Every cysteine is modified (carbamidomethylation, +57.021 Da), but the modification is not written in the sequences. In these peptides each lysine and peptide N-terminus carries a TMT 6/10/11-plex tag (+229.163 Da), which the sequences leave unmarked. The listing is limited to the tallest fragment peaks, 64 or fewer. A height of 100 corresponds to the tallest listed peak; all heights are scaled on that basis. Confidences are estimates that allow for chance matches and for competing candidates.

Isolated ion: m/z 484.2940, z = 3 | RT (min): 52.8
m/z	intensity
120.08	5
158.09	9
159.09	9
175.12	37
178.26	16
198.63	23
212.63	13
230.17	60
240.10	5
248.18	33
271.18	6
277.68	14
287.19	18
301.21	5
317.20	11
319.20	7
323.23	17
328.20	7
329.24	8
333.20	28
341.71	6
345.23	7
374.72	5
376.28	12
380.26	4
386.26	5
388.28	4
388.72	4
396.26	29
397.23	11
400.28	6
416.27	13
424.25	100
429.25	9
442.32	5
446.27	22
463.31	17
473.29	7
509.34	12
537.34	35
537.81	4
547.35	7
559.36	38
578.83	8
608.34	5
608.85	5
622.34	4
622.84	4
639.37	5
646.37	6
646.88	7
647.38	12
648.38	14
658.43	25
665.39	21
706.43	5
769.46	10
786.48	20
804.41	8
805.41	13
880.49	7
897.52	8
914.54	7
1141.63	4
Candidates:
- GHLQQVLTGLR 99%
Molecular formula: C61[13C]4H112N19[15N]O17; Calculated monoisotopic mass: 1449.8619 Da; Mass error: -1.2 ppm; Explained intensity: 60%; Cleavages seen: 9 of 10; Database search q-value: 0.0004; Precursor neutral mass: 1449.860 Da; Order taken from the database: G9-L10
Fragment ions: y1-17 = 158.09; y1 = 175.12; b2^2+ = 212.63; whole tag = 230.17; y2-17 = 271.18; b1 = 287.19; y3-17 = 328.20; b4^2+ = 333.20; y3 = 345.23; b5-17^2+ = 388.72; a2 = 396.26; b5^2+ = 397.23; b2 = 424.25; y4-17 = 429.25; y4 = 446.27; a3 = 509.34; b3 = 537.34; y5 = 559.36; y6 = 658.43; b4 = 665.39; y7-17 = 769.46; y7 = 786.48; y8-17 = 897.52; y8 = 914.54

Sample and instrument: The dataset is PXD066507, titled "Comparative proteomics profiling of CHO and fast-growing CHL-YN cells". The material is from Cricetulus griseus. Conditions of this sample: tmt channels: CHO-K1-IgG cells, CHL-YN-IgG cells, lung tissue (triplicates); fraction: 24. Digestion protease: trypsin. Acquisition: HCD on Orbitrap Fusion Lumos.